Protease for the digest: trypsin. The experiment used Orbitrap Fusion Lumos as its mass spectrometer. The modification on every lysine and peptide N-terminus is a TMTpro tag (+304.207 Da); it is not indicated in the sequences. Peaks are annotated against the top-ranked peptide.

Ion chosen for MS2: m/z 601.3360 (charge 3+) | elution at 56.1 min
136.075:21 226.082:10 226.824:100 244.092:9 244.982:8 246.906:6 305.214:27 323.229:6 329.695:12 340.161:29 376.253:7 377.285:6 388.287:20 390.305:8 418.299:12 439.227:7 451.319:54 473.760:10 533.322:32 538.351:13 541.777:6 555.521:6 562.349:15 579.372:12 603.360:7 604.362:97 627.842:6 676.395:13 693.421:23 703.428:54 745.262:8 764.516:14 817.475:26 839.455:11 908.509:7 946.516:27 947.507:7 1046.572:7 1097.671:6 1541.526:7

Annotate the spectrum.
{"y1 +K": 451.32, "y2 +Q": 579.37, "y3 +N": 693.42, "b1 +I": 418.30, "b2 +D": 533.32, "b3 +A": 604.36, "b4 +V": 703.43, "b5 +N": 817.48, "b6 +E": 946.52, "y2-NH3": 562.35, "y3-NH3": 676.40, "y4-NH3": 839.46, "y6-NH3^2+": 541.78, "a1": 390.31, "int NE-H2O": 226.08, "int NE": 244.09, "immonium Y": 136.08, "tag ion": 305.21}

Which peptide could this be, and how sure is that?
IDAVNEYNQK
Estimated confidence: confident